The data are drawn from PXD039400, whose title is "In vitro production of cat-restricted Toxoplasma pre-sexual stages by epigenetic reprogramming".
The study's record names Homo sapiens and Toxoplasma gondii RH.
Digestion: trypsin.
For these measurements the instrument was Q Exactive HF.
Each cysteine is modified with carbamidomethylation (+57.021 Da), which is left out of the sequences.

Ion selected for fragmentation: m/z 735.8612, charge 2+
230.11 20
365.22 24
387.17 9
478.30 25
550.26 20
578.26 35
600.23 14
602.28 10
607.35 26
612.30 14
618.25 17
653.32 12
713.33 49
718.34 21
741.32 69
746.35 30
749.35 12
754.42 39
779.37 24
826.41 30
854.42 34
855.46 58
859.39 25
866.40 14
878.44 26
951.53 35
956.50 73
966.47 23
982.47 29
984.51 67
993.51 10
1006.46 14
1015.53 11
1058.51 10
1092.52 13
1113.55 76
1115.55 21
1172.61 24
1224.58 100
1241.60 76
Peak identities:
* 365.22 = y3
* 478.30 = y4
* 607.35 = y5
* 754.42 = y6
* 855.46 = y7
* 984.51 = y8
* 1113.55 = y9
* 1241.60 = y10
* 230.11 = b2
* 1224.58 = y10-NH3
* 612.30 = y10-H2O++
Leading candidate: TQQEETFELFAK
Estimated confidence: 0.99
Formula: C66H99N15O23; Theoretical neutral mass: 1469.7038 Da; Precursor mass error: +2.7 ppm; Bonds covered: 8 of 11; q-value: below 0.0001; From protein: Putative transmembrane protein (BN1205_014290, A0A125YJ25); Residues: 1432-1443